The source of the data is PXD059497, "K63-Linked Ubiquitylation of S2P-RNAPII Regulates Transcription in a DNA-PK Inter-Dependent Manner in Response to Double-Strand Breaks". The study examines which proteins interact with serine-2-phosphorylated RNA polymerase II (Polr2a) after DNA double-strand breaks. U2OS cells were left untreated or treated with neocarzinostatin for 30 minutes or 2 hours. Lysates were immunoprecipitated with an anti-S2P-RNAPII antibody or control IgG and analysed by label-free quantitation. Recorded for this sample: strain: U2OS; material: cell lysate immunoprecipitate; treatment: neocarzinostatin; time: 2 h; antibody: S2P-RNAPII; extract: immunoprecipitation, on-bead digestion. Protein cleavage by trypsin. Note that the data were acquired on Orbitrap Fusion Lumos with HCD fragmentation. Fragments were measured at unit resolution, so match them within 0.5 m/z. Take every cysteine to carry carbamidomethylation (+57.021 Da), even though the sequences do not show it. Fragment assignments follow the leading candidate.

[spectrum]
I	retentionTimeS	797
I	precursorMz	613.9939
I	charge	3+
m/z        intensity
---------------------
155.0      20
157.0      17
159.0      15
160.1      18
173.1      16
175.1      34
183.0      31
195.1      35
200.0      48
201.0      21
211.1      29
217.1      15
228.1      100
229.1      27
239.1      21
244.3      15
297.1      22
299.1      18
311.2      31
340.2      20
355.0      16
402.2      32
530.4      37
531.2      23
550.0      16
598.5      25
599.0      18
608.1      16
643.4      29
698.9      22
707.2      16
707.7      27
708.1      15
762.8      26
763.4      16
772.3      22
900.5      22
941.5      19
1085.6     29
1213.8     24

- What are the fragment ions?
  175.1	y1
402.2	y3
530.4	y4
643.4	y5
900.5	y7
1085.6	y9
1213.8	y10
707.7	y12 2+
228.1	b2
299.1	b3
598.5	y10-H2O 2+
211.1	b2-NH3
200.0	a2
608.1	p-H2O 3+

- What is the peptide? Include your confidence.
  VQAQAEQGQQELKNLR
Confidence: 99%